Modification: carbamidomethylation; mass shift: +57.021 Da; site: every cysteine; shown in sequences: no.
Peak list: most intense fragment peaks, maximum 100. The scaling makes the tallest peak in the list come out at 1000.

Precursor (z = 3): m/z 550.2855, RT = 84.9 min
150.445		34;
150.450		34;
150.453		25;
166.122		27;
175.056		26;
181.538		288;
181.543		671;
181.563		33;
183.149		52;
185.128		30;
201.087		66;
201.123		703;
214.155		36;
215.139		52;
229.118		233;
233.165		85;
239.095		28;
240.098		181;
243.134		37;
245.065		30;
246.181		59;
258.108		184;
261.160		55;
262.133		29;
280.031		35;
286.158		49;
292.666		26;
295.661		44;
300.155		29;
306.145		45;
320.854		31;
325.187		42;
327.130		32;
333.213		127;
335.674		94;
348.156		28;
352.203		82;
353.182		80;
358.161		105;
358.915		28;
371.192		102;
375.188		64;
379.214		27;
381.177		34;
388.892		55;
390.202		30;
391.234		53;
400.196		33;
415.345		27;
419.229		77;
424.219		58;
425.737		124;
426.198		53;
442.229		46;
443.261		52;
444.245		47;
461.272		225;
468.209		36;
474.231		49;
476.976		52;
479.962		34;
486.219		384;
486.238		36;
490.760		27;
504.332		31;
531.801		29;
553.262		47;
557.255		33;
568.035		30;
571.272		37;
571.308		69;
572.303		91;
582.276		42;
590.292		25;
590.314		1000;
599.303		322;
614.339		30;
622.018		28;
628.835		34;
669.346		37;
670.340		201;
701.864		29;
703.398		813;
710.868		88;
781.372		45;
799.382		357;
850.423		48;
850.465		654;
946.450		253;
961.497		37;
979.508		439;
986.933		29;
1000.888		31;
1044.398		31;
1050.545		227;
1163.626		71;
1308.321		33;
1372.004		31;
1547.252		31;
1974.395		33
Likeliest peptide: DIEQIAEFLEQSVK
Estimated confidence: 0.99
Elemental formula: C73H117N17O26 | Mass error: -0.5 ppm | Intensity explained: 72% | Bond coverage: 11 of 13 | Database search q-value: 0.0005 | Source protein: DNA ligase 1 (LIG1, P18858) | Protein positions: 703-716 | Protein's organism: Homo sapiens
Peak assignments: 185.128 [IA internal] | 201.087 [AE internal] | 201.123 [a2+] | 215.139 [IE-CO internal] | 229.118 [b2+] | 233.165 [FL-CO internal] | 240.098 [EQ-H2O internal] | 243.134 [IE internal] | 246.181 [y2+] | 258.108 [EQ internal] | 261.160 [FL internal] | 295.661 [y5++] | 333.213 [y3+] | 348.156 [AEF internal] | 352.203 [y6++] | 353.182 [IEQ-H2O internal] | 358.161 [b3+] | 371.192 [IEQ internal] | 390.202 [EFL internal] | 425.737 [y7++] | 442.229 [EQIA internal] | 443.261 [y4-H2O+] | 444.245 [y4-NH3+] | 461.272 [y4+] | 468.209 [b4-H2O+] | 486.219 [b4+] | 571.308 [a5+] | 572.303 [y5-H2O+] | 582.276 [b5-NH3+] | 590.314 [y5+] | 599.303 [b5+] | 670.340 [b6+] | 701.864 [y12-H2O++] | 703.398 [y6+] | 710.868 [y12++] | 781.372 [b7-H2O+] | 799.382 [b7+] | 850.465 [y7+] | 946.450 [b8+] | 961.497 [y8-H2O+] | 979.508 [y8+] | 1050.545 [y9+] | 1163.626 [y10+]

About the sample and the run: Organism(s): Homo sapiens. Sample conditions: treatment: in situ SDA crosslinking with UV; fraction: SEC fraction 7. Cleavage enzyme: trypsin. The instrument was Orbitrap Eclipse.